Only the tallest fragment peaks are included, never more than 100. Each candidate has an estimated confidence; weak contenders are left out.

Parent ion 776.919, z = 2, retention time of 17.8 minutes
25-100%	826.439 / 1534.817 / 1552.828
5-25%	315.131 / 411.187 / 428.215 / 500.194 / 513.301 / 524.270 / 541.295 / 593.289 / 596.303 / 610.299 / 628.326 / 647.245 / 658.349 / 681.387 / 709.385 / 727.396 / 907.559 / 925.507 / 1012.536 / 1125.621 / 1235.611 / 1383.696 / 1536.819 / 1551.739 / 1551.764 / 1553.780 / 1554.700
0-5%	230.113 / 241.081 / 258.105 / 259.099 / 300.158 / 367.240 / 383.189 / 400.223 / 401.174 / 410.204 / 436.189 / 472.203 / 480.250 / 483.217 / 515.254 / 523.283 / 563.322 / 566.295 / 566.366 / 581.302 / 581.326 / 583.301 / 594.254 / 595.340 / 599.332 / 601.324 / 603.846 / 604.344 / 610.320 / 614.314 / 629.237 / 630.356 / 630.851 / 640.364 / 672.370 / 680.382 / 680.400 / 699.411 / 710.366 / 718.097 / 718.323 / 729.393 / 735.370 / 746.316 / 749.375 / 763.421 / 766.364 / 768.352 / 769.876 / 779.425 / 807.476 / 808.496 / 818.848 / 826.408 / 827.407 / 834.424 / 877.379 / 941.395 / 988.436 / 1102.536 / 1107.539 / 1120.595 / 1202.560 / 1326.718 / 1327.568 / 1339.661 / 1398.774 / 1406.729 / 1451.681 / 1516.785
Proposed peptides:
- QEGLLSVPAGPETVR	firm, 99%
Cleavages seen: 9 of 14 | Source protein: Acetylornithine and succinylornithine aminotransferase (Amuc_0872, B2UQH0) | Residues: 376-390 | Taxon: Akkermansia muciniphila | Measured neutral mass: 1551.823 Da
Peak assignments: [(601.324, "y5"), (658.349, "y6"), (729.393, "y7"), (826.439, "y8"), (925.507, "y9"), (1012.536, "y10"), (1125.621, "y11"), (563.322, "y11^2"), (258.105, "b2"), (315.131, "b3"), (428.215, "b4"), (541.295, "b5"), (628.326, "b6"), (727.396, "b7"), (241.081, "b2-NH3"), (410.204, "b4-H2O"), (411.187, "b4-NH3"), (523.283, "b5-H2O"), (524.270, "b5-NH3"), (610.320, "b6-H2O"), (709.385, "b7-H2O"), (710.366, "b7-NH3"), (230.113, "a2"), (513.301, "a5"), (1552.828, "parent")]

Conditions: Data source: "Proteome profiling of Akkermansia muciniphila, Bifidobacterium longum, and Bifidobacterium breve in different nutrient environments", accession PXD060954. The sample originates from Akkermansia muciniphila ATCC BAA-835. Conditions of this sample: strain: ATCC BAA-835; treatment: monoculture; medium: BHI base medium; material: cell pellet; time: 24 h. The digestion used trypsin. The instrument in this experiment was timsTOF Pro.